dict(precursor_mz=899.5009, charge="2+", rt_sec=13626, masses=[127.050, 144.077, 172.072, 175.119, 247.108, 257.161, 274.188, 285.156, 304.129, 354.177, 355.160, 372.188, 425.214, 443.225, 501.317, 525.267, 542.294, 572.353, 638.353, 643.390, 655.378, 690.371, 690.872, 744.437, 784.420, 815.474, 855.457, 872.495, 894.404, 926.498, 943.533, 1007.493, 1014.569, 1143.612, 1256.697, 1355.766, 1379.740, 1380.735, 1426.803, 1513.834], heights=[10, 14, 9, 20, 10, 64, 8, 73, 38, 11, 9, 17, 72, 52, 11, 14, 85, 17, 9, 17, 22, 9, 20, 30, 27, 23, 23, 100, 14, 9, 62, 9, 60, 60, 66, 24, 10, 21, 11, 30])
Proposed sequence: [Carbamidomethyl]-NLSAVLEAAGATAAQVVR (medium)
Observed mass: 1796.987 Da
Annotation: 144.077 -> a1 | 172.072 -> b1 | 175.119 -> y1 | 257.161 -> a2 | 274.188 -> y2 | 285.156 -> b2 | 354.177 -> b3-H2O | 355.160 -> b3-NH3 | 372.188 -> b3 | 425.214 -> b4-H2O | 443.225 -> b4 | 501.317 -> y4 | 525.267 -> b5-NH3 | 542.294 -> b5 | 572.353 -> y5 | 638.353 -> b6-NH3 | 643.390 -> y6 | 655.378 -> b6 | 744.437 -> y7 | 784.420 -> b7 | 815.474 -> y8 | 855.457 -> b8 | 872.495 -> y9 | 926.498 -> b9 | 943.533 -> y10 | 1014.569 -> y11 | 1143.612 -> y12 | 1256.697 -> y13 | 1355.766 -> y14 | 1426.803 -> y15 | 1513.834 -> y16

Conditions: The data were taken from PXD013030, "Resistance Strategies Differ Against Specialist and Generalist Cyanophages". Sample conditions: organism: Synechococcus; treatment: cyanophage infection. Protease for the digest: trypsin. The peptide ions were fragmented by HCD; the mass spectrometer was Q Exactive.